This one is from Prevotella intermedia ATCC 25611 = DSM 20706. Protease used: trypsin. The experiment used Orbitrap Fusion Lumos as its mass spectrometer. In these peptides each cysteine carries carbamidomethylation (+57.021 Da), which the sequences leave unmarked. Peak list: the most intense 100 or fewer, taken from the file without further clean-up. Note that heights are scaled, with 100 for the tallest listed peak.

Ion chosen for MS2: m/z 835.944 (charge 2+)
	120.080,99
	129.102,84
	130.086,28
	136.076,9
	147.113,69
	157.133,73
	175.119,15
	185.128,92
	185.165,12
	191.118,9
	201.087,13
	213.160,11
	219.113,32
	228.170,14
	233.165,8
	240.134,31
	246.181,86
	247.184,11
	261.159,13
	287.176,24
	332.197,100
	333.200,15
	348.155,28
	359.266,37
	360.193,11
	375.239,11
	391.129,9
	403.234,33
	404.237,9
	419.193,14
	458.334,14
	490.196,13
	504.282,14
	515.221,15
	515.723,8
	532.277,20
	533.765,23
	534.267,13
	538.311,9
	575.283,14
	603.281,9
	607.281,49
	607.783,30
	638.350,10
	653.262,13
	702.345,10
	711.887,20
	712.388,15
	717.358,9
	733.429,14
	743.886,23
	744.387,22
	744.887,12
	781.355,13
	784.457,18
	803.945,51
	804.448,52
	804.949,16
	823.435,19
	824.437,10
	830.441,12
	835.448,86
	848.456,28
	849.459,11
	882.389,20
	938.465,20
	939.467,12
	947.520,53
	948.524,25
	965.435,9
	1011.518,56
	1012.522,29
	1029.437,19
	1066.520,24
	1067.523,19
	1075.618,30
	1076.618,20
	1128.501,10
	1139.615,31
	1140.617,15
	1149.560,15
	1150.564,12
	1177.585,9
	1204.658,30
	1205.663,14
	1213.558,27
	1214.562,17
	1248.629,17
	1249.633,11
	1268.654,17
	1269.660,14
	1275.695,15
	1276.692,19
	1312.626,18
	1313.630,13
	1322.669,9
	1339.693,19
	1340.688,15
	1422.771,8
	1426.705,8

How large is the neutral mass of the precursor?
1669.873 Da [(m/z − 1.00728) × 2].

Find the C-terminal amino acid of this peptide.
Lysine (K).

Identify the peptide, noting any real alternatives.
  ALFAEKYDQM(ox)VIVK | almost certain, 99%

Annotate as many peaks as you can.
m/z 120.080: immonium F
m/z 129.102: y(1)-H2O
m/z 130.086: y(1)-NH3
m/z 136.076: immonium Y
m/z 147.113: y(1)
m/z 157.133: a(2)
m/z 185.128: b(2)
m/z 185.165: internal-VI-CO
m/z 191.118: internal-FA-CO
m/z 201.087: internal-AE
m/z 213.160: internal-VI
m/z 219.113: internal-FA
m/z 228.170: y(2)-H2O
m/z 233.165: internal-LF-CO
m/z 246.181: y(2)
m/z 247.184: y(2) iso1
m/z 261.159: internal-LF
m/z 332.197: b(3)
m/z 333.200: b(3) iso1
m/z 348.155: internal-FAE
m/z 359.266: y(3)
m/z 360.193: internal-M(ox)VI
m/z 375.239: a(4)
m/z 391.129: internal-DQM(ox)
m/z 403.234: b(4)
m/z 404.237: b(4) iso1
m/z 458.334: y(4)
m/z 490.196: internal-DQM(ox)V
m/z 504.282: a(5)
m/z 532.277: b(5)
m/z 533.765: b(9) 2+
m/z 534.267: b(9) 2+ iso1
m/z 607.281: b(10) 2+
m/z 607.783: b(10) 2+ iso1
m/z 711.887: y(12)-CH4SO 2+
m/z 712.388: y(12)-CH4SO 2+ iso1
m/z 733.429: y(6)
m/z 743.886: y(12) 2+
m/z 744.387: y(12) 2+ iso1
m/z 744.887: y(12) 2+ iso2
m/z 784.457: y(7)-CH4SO
m/z 803.945: parent-CH4SO 2+
m/z 804.448: parent-CH4SO 2+ iso1
m/z 804.949: parent-CH4SO 2+ iso2
m/z 823.435: b(7)
m/z 824.437: b(7) iso1
m/z 830.441: y(7)-H2O
m/z 848.456: y(7)
m/z 849.459: y(7) iso1
m/z 938.465: b(8)
m/z 939.467: b(8) iso1
m/z 947.520: y(8)-CH4SO
m/z 948.524: y(8)-CH4SO iso1
m/z 1011.518: y(8)
m/z 1012.522: y(8) iso1
m/z 1066.520: b(9)
m/z 1067.523: b(9) iso1
m/z 1075.618: y(9)-CH4SO
m/z 1076.618: y(9)-CH4SO iso1
m/z 1139.615: y(9)
m/z 1140.617: y(9) iso1
m/z 1149.560: b(10)-CH4SO
m/z 1150.564: b(10)-CH4SO iso1
m/z 1204.658: y(10)-CH4SO
m/z 1205.663: y(10)-CH4SO iso1
m/z 1213.558: b(10)
m/z 1214.562: b(10) iso1
m/z 1248.629: b(11)-CH4SO
m/z 1249.633: b(11)-CH4SO iso1
m/z 1268.654: y(10)
m/z 1269.660: y(10) iso1
m/z 1275.695: y(11)-CH4SO
m/z 1276.692: y(11)-CH4SO iso1
m/z 1312.626: b(11)
m/z 1313.630: b(11) iso1
m/z 1322.669: y(11)-NH3
m/z 1339.693: y(11)
m/z 1340.688: y(11) iso1
m/z 1422.771: y(12)-CH4SO

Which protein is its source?
GTP cyclohydrolase 1 (folE, A0A0T7ANB3), residues 63 to 76.